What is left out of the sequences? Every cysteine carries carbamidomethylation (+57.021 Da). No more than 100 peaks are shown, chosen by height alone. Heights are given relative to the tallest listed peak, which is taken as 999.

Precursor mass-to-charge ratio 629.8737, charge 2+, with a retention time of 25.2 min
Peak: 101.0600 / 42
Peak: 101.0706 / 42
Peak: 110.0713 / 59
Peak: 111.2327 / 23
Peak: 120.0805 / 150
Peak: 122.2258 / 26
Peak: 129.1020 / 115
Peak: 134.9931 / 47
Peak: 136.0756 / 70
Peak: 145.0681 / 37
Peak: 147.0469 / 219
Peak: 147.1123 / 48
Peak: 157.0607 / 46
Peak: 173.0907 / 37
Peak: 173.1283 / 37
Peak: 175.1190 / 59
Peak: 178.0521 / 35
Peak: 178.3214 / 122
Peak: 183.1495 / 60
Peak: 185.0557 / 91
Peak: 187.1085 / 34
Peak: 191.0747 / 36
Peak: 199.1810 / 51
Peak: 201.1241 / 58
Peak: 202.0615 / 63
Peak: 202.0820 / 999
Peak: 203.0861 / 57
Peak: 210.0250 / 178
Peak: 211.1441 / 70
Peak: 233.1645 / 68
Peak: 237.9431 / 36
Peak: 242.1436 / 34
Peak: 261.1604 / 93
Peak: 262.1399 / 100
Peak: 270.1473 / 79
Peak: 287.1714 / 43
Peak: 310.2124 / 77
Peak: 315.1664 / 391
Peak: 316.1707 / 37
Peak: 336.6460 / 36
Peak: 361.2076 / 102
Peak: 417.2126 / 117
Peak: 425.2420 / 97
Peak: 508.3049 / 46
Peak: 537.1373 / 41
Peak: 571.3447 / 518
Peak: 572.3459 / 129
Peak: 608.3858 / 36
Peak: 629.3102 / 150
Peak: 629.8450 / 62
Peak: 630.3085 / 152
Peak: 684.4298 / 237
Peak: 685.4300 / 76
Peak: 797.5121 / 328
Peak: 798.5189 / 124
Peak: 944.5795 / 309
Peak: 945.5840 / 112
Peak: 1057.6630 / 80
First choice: SNLFLLPLVDK, very high, 99%
Modified residues: none
Error: -0.3 ppm
Share of listed intensity explained: 68%
Backbone bonds with an ion: 8 of 10
Precursor neutral mass: 1257.733 Da
Order not shown by the fragments: S1-N2, P7-L8
Fragment matches: [(120.08, "imm. F"), (129.10, "y1-H2O+"), (147.11, "y1+"), (183.15, "internal LP-CO"), (185.06, "b2-NH3+"), (202.08, "b2+"), (203.09, "b2+ iso1"), (211.14, "internal LP"), (233.16, "internal LF-CO"), (261.16, "internal LF"), (262.14, "y2+"), (287.17, "a3+"), (310.21, "internal PLV"), (315.17, "b3+"), (316.17, "b3+ iso1"), (361.21, "y3+"), (425.24, "internal PLVD"), (571.34, "y5+"), (572.35, "y5+ iso1"), (684.43, "y6+"), (685.43, "y6+ iso1"), (797.51, "y7+"), (798.52, "y7+ iso1"), (944.58, "y8+"), (945.58, "y8+ iso1"), (1057.66, "y9+")]

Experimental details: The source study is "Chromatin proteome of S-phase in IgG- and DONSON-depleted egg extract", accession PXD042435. Sample source (organism): Xenopus laevis. The sample: material: egg extract replicating chromatin; fraction: band 01. Peptides were produced with trypsin as the protease. Source instrument: Orbitrap Fusion Lumos.